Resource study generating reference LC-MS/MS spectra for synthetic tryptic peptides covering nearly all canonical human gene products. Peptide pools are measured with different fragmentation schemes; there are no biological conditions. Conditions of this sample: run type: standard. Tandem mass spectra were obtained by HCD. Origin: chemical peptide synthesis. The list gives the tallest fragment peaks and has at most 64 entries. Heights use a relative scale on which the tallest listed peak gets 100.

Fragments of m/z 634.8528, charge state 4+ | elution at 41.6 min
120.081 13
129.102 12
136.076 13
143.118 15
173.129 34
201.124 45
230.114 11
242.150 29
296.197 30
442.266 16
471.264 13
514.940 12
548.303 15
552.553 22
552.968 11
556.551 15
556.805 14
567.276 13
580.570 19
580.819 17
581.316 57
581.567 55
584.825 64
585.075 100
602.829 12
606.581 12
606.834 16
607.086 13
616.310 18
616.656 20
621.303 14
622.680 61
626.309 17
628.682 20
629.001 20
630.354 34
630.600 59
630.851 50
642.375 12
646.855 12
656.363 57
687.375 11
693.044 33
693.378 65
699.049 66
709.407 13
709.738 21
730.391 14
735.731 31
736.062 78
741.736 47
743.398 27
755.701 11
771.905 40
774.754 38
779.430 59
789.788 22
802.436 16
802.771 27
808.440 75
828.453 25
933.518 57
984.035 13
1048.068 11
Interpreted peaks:
743.398: y13^2
771.905: y14^2
514.940: y14^3
828.453: y15^2
933.518: y17^2
622.680: y17^3
984.035: y18^2
656.363: y18^3
1048.068: y19^2
699.049: y19^3
741.736: y20^3
556.551: y20^4
779.430: y21^3
584.825: y21^4
808.440: y22^3
606.581: y22^4
201.124: b2
442.266: b4
296.197: b3-H2O
173.129: a2
630.354: precursor-H2O^4
630.600: precursor-NH3^4
230.114: internal-QT
242.150: internal-LQ
120.081: immonium F
556.805: y20^4+i
585.075: y21^4+i
606.834: y22^4+i
607.086: y22^4+2i
630.851: precursor-NH3^4+i
Possible peptides:
  ISLQQTPILGPLKGDHSQFTTVR, probability 0.90
Calculated mass: 2535.3809 Da
Error: +0.5 ppm
Intensity explained: 58%
Bond coverage: 9 of 22
Neutral mass: 2535.382 Da
Order taken from the database: P7-I8, P11-R23